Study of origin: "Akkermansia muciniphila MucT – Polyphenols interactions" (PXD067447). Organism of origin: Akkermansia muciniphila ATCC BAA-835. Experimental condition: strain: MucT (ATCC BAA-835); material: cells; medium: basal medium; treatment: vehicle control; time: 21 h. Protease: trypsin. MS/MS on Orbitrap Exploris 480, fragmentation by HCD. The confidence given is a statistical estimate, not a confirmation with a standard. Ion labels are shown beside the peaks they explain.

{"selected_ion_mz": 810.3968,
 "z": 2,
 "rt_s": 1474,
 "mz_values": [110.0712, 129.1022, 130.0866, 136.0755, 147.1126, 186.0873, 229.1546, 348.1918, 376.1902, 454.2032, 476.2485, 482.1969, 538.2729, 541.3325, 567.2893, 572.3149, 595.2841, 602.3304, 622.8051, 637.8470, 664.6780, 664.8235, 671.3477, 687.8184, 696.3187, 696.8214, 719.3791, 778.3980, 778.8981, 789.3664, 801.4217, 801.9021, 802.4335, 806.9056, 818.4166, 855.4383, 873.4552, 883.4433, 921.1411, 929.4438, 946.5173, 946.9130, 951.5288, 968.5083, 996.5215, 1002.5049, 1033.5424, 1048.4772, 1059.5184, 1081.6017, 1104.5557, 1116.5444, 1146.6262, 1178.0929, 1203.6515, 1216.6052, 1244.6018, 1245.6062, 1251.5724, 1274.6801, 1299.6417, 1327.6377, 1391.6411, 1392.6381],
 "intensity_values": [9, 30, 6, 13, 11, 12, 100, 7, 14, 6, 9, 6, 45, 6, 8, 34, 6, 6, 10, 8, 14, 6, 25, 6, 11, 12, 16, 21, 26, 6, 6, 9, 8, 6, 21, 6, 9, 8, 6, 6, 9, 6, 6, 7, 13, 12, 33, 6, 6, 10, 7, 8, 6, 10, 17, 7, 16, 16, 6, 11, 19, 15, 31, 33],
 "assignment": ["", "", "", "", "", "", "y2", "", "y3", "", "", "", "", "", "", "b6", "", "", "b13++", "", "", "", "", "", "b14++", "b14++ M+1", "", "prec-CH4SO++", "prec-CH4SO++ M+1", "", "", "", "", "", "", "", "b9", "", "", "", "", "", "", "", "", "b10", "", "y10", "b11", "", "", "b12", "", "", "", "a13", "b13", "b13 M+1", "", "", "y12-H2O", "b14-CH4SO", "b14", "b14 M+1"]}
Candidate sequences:
#1 SGGTIRPGFEGGQM(+15.99)PL (highly likely, 90%)
PTMs: oxidation on M14; Calculated monoisotopic mass: 1618.7773 Da; Share of listed intensity explained: 46%; Cleavages seen: 7 of 15; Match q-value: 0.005; Protein match: Large ribosomal subunit protein uL15 (rplO, B2UQM8); Protein positions: 43-58; Neutral mass: 1618.779 Da; Order not fixed by the main ion series: S1-R6, P7-F9, P15-L16